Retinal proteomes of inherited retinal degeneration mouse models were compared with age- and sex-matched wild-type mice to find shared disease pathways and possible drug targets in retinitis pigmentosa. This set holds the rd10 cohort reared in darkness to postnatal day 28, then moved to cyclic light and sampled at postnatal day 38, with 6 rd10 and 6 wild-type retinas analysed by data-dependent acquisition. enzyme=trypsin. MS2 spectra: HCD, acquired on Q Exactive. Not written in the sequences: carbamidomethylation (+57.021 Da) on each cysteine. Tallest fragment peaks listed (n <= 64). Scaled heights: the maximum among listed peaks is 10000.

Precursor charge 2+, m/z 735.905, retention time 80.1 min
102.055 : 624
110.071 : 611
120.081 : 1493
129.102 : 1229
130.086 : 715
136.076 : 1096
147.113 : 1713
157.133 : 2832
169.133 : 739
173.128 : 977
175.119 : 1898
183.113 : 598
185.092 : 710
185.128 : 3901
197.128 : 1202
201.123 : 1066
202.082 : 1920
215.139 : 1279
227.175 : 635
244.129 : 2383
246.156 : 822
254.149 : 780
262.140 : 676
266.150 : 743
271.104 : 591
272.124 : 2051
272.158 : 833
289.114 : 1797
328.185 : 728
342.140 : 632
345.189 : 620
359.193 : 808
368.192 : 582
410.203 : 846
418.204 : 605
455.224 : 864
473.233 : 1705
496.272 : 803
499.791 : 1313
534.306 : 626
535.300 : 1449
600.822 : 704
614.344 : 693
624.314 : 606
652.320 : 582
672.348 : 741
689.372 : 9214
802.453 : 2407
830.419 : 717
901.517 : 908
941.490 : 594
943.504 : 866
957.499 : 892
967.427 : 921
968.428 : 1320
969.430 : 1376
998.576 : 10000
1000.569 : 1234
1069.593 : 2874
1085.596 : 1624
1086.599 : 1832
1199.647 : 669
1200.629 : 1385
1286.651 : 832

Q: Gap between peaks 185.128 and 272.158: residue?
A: For a gap of 87.030, the match is serine (S), with residue mass 87.032.

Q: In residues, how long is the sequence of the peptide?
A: It contains 14 residues.

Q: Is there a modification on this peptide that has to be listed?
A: No, nothing to report.

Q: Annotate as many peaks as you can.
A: y_1 at 175.12; y_2 at 246.16; y_6 at 689.37; y_7 at 802.45; y_8 at 901.52; y_9 at 998.58; y_9^2 at 499.79; y_10 at 1085.60; y_11 at 1199.65; b_2 at 185.13; b_3 at 272.16; b_5 at 473.23; y_6-NH3 at 672.35; y_10-H2O^2 at 534.31; b_3-H2O at 254.15; b_4-H2O at 368.19; b_5-H2O at 455.22; b_7-NH3 at 652.32; a_2 at 157.13; int(PV-CO) at 169.13; int(SP) at 185.09; int(PV) at 197.13; int(SN) at 202.08; int(SNS-H2O) at 271.10; int(SNS) at 289.11; int(QAFA) at 418.20; imm. F at 120.08; y_10 M+1 at 1086.60

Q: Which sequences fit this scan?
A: LASNSPVLPQAFAR 0.99

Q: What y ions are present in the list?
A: y1, y2, y6, y7, y8, y9, y10 and y11.

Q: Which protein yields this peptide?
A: 26S proteasome non-ATPase regulatory subunit 9 (Psmd9, Q9CR00), residues 124 to 137.

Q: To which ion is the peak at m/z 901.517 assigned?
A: m/z 901.517 represents y_8, namely the last 8 residues (VLPQAFAR), charge 1+.